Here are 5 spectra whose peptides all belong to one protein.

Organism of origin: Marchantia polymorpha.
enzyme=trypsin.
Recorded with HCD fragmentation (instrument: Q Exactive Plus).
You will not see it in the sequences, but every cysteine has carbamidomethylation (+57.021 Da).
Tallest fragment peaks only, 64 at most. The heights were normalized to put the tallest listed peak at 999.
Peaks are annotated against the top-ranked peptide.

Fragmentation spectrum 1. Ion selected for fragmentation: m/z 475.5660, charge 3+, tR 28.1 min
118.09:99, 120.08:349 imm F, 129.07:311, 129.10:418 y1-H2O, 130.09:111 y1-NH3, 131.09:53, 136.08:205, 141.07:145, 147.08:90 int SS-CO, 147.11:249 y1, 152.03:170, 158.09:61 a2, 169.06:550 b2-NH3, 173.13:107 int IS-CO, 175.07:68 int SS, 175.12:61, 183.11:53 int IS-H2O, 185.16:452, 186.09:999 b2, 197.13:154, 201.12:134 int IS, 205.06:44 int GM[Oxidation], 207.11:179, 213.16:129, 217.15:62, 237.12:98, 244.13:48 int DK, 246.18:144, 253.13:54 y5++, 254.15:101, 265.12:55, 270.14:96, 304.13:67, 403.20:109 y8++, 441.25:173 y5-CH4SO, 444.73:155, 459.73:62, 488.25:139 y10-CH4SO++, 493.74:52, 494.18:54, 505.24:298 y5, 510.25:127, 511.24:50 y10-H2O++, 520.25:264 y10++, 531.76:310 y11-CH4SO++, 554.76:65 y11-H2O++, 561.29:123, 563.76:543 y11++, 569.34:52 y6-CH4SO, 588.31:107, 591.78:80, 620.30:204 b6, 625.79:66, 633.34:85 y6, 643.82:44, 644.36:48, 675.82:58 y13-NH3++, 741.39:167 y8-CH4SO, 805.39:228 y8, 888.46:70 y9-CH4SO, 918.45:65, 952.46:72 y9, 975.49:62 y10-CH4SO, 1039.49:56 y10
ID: GQISSFGDKPGGM[Oxidation]K - 99%

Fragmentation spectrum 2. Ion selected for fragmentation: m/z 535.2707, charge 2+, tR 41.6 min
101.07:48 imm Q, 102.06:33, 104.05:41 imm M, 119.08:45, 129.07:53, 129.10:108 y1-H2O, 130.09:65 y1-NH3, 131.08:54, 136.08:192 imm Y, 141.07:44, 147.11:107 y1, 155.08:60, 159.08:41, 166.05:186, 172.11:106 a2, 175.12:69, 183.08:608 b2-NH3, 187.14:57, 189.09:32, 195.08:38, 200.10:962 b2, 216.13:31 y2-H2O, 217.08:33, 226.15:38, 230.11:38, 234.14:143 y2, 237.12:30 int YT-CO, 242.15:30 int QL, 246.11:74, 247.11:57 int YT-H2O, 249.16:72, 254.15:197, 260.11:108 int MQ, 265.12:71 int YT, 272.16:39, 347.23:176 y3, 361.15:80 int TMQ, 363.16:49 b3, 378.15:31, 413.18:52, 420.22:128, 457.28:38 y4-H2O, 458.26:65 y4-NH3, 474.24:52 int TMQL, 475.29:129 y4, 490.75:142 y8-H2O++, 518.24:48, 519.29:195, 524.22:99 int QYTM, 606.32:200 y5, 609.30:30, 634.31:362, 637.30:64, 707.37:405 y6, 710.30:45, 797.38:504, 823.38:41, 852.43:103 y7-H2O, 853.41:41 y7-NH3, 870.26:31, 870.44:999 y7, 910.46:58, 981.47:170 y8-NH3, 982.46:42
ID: AQYTMQLSK - 99%

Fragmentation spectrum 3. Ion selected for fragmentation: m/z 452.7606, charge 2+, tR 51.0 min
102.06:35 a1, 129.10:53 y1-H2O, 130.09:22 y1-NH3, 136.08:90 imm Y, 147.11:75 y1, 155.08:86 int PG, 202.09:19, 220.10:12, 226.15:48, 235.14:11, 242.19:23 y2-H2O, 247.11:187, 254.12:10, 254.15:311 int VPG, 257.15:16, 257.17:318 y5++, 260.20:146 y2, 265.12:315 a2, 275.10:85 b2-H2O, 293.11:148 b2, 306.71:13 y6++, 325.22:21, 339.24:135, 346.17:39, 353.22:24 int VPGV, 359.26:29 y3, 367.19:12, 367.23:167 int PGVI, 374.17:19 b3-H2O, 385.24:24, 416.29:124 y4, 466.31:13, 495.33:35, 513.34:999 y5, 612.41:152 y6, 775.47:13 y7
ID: EYVPGVIK - 99%

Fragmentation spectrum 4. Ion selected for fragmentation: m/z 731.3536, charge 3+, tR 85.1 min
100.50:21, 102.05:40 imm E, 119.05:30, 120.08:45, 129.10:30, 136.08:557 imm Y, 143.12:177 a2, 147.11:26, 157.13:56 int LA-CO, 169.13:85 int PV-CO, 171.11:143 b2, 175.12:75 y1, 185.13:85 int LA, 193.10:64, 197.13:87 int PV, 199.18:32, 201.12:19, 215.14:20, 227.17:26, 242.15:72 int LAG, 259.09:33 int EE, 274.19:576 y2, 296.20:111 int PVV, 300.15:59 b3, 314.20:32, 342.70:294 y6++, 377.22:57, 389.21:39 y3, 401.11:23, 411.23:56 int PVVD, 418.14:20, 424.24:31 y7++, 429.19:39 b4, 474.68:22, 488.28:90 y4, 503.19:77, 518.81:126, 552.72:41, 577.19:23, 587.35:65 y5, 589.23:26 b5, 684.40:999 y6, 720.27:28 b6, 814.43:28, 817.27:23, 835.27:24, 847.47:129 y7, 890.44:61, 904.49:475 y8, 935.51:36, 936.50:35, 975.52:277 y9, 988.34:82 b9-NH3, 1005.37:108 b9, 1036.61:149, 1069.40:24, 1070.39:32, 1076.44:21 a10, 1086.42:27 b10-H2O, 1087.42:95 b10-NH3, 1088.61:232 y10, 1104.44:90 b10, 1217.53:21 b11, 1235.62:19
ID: GLEECMNNGVLAGYPVVDVR - 99%

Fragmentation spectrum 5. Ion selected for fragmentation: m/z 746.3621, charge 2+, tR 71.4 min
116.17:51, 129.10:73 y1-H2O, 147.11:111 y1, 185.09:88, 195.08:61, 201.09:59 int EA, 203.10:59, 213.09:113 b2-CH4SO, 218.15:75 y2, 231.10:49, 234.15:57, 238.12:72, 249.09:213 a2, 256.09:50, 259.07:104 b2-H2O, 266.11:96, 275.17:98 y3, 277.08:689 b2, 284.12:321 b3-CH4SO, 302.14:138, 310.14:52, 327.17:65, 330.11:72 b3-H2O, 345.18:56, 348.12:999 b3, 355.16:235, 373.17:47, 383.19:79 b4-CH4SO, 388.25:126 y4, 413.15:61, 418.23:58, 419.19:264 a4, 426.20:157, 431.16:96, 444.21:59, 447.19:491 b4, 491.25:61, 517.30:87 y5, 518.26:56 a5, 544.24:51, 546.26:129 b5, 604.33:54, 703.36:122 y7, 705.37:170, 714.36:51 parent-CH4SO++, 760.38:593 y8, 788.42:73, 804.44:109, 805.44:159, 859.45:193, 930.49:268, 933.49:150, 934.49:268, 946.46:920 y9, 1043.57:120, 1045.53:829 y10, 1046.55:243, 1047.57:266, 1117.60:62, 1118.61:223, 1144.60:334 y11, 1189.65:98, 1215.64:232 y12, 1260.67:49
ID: M[Oxidation]EAVVWGGEELGAK - 99%
Probable co-eluting peptide: ETAAALEVTLQESK (2+), giving 231.10 b2, 234.15 y2, 302.14 b3, 373.17 b4, 444.21 b5, 491.25 y4, 604.33 y5, 705.37 y6, 804.44 y7, 933.49 y8, 1117.60 y10

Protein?
Elongation factor G, chloroplastic (AXG93_4577s1040, A0A176W5Y1).

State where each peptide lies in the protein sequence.
MEAVVWGGEELGAK (273-286), EYVPGVIK (629-636), GLEECMNNGVLAGYPVVDVR (637-656), GQISSFGDKPGGMK (721-734), AQYTMQLSK (760-768).

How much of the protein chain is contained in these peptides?
The protein has 790 residues and they cover 65 of them (8%).